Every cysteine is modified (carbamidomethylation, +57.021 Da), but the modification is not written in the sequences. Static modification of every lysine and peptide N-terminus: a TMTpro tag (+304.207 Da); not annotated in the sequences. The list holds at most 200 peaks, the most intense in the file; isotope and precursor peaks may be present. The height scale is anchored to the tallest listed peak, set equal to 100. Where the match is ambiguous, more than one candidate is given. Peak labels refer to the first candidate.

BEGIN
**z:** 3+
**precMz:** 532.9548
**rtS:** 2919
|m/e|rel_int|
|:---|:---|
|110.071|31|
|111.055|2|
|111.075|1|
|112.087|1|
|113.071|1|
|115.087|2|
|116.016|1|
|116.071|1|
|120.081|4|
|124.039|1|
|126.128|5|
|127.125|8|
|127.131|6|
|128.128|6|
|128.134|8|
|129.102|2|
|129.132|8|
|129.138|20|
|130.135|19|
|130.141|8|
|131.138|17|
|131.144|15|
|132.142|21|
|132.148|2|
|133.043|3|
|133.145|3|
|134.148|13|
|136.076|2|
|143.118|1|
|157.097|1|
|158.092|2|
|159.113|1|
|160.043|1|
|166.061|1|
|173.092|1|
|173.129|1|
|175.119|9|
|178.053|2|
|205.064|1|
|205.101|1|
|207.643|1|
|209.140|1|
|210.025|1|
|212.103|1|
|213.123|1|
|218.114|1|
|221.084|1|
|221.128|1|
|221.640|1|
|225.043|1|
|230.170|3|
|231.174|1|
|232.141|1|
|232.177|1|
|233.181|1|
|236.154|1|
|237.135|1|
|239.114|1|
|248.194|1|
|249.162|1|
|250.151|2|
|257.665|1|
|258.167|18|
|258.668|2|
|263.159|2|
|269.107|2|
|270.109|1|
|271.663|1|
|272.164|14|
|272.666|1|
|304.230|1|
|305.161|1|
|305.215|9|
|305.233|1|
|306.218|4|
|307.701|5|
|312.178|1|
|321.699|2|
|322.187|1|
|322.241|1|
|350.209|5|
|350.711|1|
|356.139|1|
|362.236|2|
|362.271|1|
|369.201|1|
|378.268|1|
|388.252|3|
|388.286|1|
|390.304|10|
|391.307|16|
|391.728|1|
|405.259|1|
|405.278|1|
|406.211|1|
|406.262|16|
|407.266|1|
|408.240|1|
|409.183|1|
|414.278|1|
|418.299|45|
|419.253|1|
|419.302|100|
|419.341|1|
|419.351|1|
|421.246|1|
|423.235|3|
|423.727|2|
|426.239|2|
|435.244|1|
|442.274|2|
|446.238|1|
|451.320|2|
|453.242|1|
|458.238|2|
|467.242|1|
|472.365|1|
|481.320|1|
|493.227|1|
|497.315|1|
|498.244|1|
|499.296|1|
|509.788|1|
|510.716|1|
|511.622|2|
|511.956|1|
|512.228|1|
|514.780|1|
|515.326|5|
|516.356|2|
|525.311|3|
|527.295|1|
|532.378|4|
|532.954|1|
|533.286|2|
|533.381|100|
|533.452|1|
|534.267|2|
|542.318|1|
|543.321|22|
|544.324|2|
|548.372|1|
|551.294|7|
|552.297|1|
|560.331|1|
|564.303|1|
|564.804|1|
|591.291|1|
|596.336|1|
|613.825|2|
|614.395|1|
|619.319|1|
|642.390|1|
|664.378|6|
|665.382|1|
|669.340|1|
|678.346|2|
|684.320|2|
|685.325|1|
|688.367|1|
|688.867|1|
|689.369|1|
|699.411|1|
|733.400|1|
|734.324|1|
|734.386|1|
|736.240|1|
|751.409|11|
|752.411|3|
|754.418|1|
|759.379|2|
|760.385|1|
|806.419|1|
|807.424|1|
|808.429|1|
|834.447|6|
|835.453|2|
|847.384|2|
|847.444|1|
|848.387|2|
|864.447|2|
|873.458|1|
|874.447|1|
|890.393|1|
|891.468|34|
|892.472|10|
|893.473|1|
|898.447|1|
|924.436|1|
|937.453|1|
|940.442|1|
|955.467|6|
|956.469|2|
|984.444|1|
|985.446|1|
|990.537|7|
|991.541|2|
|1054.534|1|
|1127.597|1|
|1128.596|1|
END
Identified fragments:
110.07,imm H
111.08,imm H iso1
112.09,imm R-NH3
120.08,imm F
126.13,reporter ion
127.13,reporter ion
127.13,reporter ion
128.13,reporter ion
128.13,reporter ion
129.13,reporter ion
129.14,reporter ion
130.14,reporter ion
130.14,reporter ion
131.14,reporter ion
131.14,reporter ion
132.14,reporter ion
132.15,reporter ion
133.15,reporter ion
134.15,reporter ion
158.09,y1-NH3+
175.12,y1+
263.16,b2-H2O++
272.16,b2++
272.67,b2++ iso1
305.16,y2-NH3+
305.22,cleaved tag
306.22,cleaved tag iso1
321.70,b3++
322.19,y2+
350.21,b4++
350.71,b4++ iso1
378.27,a1+
406.21,y3-NH3+
406.26,b1+
407.27,b1+ iso1
423.24,y3+
423.73,b5++
458.24,b6-H2O++
467.24,b6++
511.62,prec-CH4SO+++
511.96,prec-CH4SO+++ iso1
514.78,b7-H2O++
515.33,a2+
525.31,b2-H2O+
532.95,prec+++
533.29,y4-H2O+
543.32,b2+
544.32,b2+ iso1
551.29,y4+
552.30,y4+ iso1
614.40,a3+
642.39,b3+
664.38,y5+
665.38,y5+ iso1
699.41,b4+
733.40,y6-H2O+
734.39,y6-NH3+
751.41,y6+
752.41,y6+ iso1
834.45,y7-CH4SO+
835.45,y7-CH4SO+ iso1
891.47,y8-CH4SO+
892.47,y8-CH4SO+ iso1
893.47,y8-CH4SO+ iso2
898.45,y7+
937.45,y8-H2O+
955.47,y8+
956.47,y8+ iso1
990.54,y9-CH4SO+
991.54,y9-CH4SO+ iso1
1054.53,y9+
1127.60,y10-CH4SO+
1128.60,y10-CH4SO+ iso1
Putative peptide: THVGM(ox)SIQTFR
Reliability: 99%
Precursor mass error: +0.7 ppm; Intensity explained: 50%; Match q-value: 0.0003; Source protein: Cytosolic 10-formyltetrahydrofolate dehydrogenase (Aldh1l1, Q8R0Y6); Taxon: Mus musculus; Observed mass: 1595.843 Da; Order not shown by the fragments: none

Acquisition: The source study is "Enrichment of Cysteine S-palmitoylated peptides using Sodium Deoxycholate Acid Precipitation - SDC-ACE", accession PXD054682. The study's record names Acyrthosiphon pisum and Mus musculus. Recorded for this sample: material: tissue membrane protein fraction (pooled TMT mix of six tissues); tmt channels: kidney, heart, brain, liver, brown adipose tissue, white adipose tissue (2 replicates each), tissue mixture; extract: SDC-ACE enriched de-palmitoylated peptides; method: TMTpro labelling, high pH RP fractionation, Orbitrap Exploris 480, HCD; fraction: high pH fraction 05. The protease used was trypsin. Tandem mass spectra were obtained by HCD.